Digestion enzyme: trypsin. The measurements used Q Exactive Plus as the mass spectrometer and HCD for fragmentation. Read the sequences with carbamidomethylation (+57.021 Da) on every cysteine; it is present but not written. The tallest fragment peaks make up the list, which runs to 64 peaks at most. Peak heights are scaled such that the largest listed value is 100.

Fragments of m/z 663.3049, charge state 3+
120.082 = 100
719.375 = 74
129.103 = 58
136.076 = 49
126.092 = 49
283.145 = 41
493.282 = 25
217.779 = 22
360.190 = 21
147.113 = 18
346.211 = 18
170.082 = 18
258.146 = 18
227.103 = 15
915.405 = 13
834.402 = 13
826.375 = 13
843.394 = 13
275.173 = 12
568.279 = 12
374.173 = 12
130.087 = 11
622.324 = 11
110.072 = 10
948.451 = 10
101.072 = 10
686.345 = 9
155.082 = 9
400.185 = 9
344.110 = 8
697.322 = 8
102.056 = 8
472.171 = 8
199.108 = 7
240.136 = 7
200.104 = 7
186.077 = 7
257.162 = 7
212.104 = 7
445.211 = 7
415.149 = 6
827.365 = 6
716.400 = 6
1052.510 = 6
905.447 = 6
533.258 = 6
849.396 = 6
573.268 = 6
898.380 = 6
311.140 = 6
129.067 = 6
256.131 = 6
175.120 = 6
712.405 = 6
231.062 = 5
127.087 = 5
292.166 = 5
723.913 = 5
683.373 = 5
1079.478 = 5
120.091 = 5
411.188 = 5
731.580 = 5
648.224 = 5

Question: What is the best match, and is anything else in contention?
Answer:
- FYKEEEK[+86.0004]NDPEFAQK | 99%

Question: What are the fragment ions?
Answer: 101.072 (immonium Q) | 102.056 (immonium E) | 120.082 (immonium F) | 129.103 (y1-H2O) | 130.087 (y1-NH3) | 136.076 (immonium Y) | 147.113 (y1) | 199.108 (int PE-CO) | 200.104 (int AQ) | 227.103 (int PE) | 257.162 (y2-H2O) | 258.146 (y2-NH3) | 275.173 (y2) | 283.145 (a2) | 292.166 (int YK) | 311.140 (b2) | 346.211 (y3) | 360.190 (y6 2+) | 374.173 (int PEF) | 445.211 (int PEFA) | 493.282 (y4) | 568.279 (b4) | 573.268 (y9-NH3 2+) | 622.324 (y5) | 697.322 (b5) | 719.375 (y6) | 826.375 (b6) | 827.365 (b6 isotope) | 834.402 (y7) | 948.451 (y8)

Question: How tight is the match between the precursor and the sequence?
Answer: Since the calculated m/z is 663.3022, the error works out to +4.1 ppm.

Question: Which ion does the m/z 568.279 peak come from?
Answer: m/z 568.279 represents b4, namely the first 4 residues (FYKE), charge 1+.

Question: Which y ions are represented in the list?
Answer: y1, y2, y3, y4, y5, y6, y7 and y8.

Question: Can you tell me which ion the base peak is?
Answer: Assignment for m/z 120.082: immonium F, i.e. the immonium ion of phenylalanine.